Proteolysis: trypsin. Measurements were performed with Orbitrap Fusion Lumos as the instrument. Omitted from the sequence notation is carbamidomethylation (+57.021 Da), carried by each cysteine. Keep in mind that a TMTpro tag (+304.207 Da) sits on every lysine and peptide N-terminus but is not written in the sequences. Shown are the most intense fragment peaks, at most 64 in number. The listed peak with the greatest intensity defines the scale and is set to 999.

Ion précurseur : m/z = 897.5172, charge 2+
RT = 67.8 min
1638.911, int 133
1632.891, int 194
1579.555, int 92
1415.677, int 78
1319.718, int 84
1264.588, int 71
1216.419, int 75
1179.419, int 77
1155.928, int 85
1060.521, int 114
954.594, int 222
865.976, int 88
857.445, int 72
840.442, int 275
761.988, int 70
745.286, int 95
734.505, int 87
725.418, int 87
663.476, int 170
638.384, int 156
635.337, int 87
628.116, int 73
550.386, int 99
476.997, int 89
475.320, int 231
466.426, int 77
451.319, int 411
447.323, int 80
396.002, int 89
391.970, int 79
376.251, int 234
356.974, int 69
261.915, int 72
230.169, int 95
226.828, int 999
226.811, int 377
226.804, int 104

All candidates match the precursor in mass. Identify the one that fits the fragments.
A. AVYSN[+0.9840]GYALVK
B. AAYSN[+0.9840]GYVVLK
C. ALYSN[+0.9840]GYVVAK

A: AVYSN[+0.9840]GYALVK.

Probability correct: 99%
Assignments: y1 at 451.319 | b5 at 840.442 | b1 at 376.251 | b2 at 475.320 | y6 at 954.594 | y3 at 663.476 | b3 at 638.384 | b7 at 1060.521 | y2 at 550.386 | y4 at 734.505 | b4 at 725.418 | y9 at 1319.718 | a2 at 447.323